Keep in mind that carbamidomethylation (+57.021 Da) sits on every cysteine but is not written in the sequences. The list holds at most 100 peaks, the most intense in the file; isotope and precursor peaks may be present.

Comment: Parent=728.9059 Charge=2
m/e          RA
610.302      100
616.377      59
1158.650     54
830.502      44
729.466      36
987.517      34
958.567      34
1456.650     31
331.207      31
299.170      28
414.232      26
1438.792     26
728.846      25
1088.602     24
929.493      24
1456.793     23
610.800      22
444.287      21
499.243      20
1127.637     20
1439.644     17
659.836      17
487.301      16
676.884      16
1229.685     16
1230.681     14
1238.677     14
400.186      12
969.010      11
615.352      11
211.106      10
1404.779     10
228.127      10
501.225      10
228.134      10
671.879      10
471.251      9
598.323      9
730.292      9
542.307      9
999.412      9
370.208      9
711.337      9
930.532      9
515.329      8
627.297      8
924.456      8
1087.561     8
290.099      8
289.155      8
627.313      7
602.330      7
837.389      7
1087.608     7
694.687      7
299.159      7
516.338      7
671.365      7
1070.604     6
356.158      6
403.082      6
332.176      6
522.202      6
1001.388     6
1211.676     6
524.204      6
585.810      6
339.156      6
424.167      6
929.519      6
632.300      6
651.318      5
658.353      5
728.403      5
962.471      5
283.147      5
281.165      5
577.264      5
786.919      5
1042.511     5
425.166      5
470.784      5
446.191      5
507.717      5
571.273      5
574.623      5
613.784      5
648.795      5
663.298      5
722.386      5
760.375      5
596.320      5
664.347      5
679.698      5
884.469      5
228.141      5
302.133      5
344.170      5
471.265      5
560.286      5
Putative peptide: NLAAEQTLTALGVR (prob. 0.99)
PTMs: none
Molecular formula: C62H109N19O21
Calculated mass: 1455.8045 Da
Explained intensity: 33%
From protein: D-xylose 1-dehydrogenase (CCNA_03491, A0A0H3CF30)
Neutral mass: 1455.797 Da
Labelled peaks:
211.106,b2-NH3+
228.134,b2+
281.165,b3-H2O+
299.170,b3+
331.207,y3+
370.208,b4+
444.287,y4+
470.784,y9-H2O++
471.265,y9-NH3++
499.243,b5+
515.329,y5+
615.352,y12++
616.377,y6+
627.313,b6+
671.879,y13++
711.337,b7-NH3+
830.502,y8+
958.567,y9+
1087.608,y10+
1158.650,y11+
1211.676,y12-H2O+
1229.685,y12+
1230.681,y12+ M+1

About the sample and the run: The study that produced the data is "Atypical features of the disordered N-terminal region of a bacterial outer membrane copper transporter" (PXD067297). The sample analysed here came from Caulobacter vibrioides NA1000. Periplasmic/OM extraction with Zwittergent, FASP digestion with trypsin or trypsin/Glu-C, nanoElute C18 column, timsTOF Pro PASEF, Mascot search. The sample: strain: NA1000; medium: PYE. Digestion: trypsin. MS used: timsTOF Pro.